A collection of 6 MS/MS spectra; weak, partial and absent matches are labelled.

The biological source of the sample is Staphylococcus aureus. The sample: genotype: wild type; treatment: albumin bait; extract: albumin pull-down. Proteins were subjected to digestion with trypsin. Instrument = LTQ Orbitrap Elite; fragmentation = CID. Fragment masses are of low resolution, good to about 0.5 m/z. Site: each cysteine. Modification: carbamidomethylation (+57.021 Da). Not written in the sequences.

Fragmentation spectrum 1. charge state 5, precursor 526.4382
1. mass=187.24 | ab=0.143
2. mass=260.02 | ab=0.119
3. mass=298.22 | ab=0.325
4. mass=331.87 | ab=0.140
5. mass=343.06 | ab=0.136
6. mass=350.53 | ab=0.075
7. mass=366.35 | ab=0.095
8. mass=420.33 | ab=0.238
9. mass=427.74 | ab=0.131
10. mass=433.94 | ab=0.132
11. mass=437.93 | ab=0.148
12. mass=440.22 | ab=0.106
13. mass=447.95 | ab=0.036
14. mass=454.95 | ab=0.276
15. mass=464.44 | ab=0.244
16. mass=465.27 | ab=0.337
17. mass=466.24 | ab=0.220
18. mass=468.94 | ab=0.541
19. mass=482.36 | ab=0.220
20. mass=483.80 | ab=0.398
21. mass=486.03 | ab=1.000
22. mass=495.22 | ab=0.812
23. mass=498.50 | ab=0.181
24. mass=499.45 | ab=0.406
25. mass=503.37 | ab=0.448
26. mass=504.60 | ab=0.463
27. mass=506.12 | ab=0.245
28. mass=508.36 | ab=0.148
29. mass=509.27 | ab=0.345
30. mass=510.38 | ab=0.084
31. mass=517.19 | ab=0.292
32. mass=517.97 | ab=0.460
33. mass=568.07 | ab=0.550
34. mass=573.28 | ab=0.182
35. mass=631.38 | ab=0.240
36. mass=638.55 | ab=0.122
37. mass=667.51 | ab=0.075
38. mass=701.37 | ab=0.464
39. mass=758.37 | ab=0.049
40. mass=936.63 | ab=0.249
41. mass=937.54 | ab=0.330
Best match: not identified
Observed mass: 2627.155 Da

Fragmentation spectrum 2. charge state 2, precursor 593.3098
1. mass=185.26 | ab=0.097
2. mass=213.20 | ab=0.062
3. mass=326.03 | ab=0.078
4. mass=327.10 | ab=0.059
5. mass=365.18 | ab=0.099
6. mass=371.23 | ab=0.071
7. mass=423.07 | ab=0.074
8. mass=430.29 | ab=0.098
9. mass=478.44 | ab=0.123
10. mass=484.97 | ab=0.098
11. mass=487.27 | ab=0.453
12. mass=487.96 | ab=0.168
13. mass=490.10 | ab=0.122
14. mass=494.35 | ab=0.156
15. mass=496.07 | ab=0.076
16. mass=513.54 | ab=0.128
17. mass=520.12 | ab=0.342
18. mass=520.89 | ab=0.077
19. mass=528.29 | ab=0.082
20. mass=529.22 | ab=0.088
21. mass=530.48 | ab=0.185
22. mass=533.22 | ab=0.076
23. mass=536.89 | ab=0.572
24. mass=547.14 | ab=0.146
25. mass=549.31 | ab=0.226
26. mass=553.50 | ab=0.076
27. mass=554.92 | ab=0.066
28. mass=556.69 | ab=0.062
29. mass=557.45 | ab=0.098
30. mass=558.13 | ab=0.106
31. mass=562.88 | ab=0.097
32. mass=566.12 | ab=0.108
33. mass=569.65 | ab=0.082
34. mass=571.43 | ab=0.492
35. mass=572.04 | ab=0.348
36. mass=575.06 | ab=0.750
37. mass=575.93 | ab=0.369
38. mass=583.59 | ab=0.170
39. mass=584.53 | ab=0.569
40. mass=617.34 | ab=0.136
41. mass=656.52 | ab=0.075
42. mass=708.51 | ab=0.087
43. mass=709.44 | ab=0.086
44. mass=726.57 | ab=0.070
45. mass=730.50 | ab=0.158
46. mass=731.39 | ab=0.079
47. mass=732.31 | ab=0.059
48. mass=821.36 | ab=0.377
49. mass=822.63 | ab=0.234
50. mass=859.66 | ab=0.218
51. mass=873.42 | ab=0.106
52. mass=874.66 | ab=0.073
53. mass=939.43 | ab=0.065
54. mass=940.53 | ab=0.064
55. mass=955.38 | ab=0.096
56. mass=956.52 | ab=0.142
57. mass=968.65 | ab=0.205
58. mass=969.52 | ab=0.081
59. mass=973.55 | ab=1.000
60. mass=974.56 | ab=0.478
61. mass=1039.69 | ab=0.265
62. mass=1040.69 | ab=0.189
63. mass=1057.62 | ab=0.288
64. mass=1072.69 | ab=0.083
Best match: unidentified
Observed mass: 1184.605 Da

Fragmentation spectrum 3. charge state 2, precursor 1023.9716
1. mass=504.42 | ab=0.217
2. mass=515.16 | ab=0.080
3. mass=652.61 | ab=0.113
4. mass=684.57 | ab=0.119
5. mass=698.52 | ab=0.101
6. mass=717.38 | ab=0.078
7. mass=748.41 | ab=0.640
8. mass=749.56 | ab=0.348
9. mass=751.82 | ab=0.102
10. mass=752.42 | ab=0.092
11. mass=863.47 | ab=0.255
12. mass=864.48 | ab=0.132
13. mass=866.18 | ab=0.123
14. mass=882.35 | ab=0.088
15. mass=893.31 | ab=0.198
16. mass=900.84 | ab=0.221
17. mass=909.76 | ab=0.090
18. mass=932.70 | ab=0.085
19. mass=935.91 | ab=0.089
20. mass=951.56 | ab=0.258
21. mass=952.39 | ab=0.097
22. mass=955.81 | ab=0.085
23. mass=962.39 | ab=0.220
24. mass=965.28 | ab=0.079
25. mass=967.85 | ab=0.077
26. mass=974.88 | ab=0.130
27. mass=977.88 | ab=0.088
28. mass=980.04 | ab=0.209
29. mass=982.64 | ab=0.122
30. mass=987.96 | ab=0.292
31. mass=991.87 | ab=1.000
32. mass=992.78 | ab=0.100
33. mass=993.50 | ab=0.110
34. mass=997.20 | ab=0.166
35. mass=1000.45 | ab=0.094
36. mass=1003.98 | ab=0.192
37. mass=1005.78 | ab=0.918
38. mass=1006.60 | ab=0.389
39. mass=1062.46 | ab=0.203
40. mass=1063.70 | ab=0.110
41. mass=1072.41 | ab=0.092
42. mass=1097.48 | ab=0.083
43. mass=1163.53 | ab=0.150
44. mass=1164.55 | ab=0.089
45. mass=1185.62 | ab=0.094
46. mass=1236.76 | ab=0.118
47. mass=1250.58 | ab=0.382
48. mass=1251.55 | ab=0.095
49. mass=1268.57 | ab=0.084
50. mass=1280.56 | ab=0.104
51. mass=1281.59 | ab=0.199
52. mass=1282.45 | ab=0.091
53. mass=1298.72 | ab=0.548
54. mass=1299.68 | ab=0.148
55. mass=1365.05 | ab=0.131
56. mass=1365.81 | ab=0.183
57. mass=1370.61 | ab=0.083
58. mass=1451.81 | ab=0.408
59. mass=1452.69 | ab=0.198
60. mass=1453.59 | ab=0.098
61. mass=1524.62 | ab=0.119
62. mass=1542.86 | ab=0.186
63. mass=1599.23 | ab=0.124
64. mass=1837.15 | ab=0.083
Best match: no peptide assigned
Observed mass: 2045.929 Da

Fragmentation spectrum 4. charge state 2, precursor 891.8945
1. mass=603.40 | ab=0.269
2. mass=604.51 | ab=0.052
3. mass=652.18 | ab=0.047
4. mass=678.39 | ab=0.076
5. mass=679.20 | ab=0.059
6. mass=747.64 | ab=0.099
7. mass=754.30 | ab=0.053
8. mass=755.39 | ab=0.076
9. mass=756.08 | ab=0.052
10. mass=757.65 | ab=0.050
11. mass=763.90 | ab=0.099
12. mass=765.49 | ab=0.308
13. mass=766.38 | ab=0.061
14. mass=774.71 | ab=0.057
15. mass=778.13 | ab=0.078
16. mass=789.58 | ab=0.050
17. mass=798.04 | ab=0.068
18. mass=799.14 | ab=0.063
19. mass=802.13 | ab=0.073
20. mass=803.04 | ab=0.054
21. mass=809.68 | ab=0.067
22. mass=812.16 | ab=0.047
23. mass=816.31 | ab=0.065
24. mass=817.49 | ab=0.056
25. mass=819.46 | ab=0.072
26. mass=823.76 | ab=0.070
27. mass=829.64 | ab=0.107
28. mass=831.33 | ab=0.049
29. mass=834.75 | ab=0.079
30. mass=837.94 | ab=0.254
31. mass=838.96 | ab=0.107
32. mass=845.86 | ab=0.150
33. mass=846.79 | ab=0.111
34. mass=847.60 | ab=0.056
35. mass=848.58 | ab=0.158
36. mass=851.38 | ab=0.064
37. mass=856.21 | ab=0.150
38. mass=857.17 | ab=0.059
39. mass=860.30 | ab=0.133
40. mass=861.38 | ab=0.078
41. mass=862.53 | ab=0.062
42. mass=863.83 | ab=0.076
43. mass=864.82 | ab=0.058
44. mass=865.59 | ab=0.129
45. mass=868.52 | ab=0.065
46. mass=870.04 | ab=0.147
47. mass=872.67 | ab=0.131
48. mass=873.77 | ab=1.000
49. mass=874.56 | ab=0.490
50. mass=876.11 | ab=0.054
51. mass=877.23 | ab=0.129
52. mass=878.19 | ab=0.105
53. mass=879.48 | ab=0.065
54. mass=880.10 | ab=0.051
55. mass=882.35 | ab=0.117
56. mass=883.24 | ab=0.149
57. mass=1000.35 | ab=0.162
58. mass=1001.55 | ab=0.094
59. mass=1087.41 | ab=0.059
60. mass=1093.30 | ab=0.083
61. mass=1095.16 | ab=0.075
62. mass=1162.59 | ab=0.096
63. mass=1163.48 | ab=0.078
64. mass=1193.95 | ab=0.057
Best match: none found
Observed mass: 1781.774 Da

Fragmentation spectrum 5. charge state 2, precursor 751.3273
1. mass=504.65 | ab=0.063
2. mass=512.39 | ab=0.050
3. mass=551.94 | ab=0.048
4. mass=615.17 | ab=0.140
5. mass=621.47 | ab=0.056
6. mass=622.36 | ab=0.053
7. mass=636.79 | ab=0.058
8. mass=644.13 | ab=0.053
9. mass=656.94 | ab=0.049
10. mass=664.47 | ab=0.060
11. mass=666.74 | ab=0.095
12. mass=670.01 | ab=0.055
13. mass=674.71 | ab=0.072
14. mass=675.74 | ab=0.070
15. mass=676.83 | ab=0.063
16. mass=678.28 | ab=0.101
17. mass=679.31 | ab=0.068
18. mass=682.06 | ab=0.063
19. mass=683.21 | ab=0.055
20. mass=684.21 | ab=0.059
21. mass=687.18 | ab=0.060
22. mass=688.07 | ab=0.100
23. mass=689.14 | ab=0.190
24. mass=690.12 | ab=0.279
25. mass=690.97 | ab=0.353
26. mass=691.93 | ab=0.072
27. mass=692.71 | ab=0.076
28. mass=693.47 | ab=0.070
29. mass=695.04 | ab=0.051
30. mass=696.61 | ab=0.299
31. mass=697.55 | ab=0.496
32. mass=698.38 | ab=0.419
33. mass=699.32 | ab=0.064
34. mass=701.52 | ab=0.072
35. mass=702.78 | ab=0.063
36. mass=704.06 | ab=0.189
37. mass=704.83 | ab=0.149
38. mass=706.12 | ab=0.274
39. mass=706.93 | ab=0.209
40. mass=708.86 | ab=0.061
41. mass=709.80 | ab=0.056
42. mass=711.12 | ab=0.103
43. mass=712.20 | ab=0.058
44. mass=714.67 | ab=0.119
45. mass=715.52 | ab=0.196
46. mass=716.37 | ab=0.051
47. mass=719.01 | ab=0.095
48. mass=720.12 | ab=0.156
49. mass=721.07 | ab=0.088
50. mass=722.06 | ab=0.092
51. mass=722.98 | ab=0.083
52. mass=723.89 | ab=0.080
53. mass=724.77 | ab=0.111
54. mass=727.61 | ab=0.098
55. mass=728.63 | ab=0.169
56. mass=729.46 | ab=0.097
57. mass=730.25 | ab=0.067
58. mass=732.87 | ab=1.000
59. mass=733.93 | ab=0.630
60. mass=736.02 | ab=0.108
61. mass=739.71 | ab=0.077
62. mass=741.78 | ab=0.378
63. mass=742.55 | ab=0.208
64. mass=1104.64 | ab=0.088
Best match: none found
Observed mass: 1500.640 Da

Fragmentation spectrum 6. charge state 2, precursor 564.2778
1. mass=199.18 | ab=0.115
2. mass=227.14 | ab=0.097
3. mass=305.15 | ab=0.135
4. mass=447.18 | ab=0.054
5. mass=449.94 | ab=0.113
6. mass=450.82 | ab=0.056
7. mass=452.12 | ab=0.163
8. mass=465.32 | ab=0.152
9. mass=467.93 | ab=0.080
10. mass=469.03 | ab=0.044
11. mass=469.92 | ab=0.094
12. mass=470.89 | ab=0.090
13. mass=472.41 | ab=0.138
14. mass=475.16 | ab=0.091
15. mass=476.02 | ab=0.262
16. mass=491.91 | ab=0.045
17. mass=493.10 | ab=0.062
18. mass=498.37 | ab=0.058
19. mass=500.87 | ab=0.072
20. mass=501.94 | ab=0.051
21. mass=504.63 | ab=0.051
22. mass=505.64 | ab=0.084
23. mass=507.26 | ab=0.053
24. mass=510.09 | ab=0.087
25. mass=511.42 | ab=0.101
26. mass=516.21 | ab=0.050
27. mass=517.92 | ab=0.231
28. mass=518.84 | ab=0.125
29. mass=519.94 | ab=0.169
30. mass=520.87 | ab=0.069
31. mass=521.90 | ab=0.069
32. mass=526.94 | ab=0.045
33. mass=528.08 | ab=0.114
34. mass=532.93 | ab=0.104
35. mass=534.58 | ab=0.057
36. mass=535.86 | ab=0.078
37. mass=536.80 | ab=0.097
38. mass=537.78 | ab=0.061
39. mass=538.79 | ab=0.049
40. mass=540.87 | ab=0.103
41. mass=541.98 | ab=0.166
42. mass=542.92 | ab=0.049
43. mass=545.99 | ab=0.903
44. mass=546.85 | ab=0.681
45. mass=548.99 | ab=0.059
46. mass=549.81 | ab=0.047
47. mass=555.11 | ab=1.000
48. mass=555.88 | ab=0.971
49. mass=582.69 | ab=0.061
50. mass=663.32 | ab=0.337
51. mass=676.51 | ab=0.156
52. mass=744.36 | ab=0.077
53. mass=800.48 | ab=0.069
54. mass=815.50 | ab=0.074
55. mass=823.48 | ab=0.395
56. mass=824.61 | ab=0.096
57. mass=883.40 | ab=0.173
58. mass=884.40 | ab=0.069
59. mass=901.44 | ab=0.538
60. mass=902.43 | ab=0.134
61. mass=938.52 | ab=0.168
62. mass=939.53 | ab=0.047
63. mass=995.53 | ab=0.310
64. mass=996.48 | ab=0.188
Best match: no reliable match
Observed mass: 1126.541 Da